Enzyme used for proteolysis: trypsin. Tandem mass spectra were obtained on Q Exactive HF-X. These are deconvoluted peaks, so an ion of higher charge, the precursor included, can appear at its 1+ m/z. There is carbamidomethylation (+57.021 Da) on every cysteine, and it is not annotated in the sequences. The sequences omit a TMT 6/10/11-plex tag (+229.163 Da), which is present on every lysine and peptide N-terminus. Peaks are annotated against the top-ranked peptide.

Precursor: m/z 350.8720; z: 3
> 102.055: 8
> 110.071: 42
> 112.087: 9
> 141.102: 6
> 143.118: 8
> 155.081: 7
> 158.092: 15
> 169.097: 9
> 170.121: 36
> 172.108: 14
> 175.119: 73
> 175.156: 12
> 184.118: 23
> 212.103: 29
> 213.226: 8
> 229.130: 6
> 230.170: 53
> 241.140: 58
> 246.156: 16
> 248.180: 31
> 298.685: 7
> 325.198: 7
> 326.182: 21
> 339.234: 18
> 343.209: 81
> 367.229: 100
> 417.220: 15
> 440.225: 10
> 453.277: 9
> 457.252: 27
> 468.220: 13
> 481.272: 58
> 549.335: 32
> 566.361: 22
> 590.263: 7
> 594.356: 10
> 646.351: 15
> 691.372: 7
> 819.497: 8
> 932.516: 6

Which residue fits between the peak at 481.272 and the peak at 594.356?
Taking the difference yields 113.084, in agreement with leucine or isoleucine (L/I), residue mass 113.084.

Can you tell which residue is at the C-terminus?
Arginine, i.e. R.

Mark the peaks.
175.119: y1 +R, 246.156: y2 +A, 343.209: y3 +P, 172.108: y3^2+, 457.252: y4 +N, 229.130: y4^2+, 367.229: b1 +H, 184.118: b1^2+, 481.272: b2 +N, 241.140: b2^2+, 594.356: b3 +L, 158.092: y1-17, 325.198: y3-18, 326.182: y3-17, 440.225: y4-17, 691.372: b4-17, 339.234: a1, 453.277: a2, 566.361: a3, 141.102: internal PA-28, 169.097: internal PA, 212.103: internal NP, 110.071: immonium H, 112.087: immonium R-17, 230.170: whole tag

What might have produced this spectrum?
HNLNPAR
P(correct): 0.98
Not ruled out: none found

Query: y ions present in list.
y1, y2, y3 and y4.

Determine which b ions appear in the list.
b1, b2 and b3.

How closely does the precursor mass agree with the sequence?
The mass error is +0.8 ppm, as the calculated m/z is 350.8717.